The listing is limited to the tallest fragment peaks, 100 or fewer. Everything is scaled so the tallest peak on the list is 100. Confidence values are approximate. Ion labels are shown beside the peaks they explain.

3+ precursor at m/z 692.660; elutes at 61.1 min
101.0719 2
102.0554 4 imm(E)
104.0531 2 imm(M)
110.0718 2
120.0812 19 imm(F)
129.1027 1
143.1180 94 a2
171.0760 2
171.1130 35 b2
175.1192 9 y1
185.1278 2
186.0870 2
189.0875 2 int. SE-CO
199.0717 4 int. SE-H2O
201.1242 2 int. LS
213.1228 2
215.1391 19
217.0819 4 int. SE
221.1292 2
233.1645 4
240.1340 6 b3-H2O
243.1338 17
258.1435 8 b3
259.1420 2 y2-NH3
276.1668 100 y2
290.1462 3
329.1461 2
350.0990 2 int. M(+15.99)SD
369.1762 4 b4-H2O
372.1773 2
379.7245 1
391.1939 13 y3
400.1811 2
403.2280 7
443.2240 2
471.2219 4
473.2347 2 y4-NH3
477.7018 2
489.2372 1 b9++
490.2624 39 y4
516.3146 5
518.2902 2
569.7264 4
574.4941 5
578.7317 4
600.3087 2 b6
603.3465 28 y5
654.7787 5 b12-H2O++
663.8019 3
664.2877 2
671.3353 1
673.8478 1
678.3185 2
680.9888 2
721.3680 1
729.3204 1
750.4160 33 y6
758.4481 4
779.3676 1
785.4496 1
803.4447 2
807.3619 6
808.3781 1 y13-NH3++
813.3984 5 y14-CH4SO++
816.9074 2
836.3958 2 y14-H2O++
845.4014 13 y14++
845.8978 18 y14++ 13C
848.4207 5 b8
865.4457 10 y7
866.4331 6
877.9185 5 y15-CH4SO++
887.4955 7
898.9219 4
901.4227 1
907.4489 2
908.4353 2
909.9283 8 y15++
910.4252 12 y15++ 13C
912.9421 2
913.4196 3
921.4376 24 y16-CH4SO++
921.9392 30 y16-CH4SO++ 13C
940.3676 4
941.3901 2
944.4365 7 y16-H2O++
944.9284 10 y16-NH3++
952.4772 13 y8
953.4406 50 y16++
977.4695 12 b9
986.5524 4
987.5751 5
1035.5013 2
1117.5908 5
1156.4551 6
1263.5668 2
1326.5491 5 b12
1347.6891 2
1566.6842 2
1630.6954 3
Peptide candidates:
1. GLSEGRTFEM(+15.99)SDFIVDTR (prob. 0.99)
Molecular formula: C88H138N24O32S | Calculated monoisotopic mass: 2074.9630 Da | Matched intensity: 77% | Backbone bonds with an ion: 14 of 17 | Protein's organism: Homo sapiens | Measured neutral mass: 2074.958 Da

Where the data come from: This one is from Homo sapiens. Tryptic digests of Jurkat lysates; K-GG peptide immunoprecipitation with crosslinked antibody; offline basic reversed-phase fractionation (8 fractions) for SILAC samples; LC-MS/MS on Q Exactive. The peptides result from digestion with trypsin. The fragments were produced by HCD.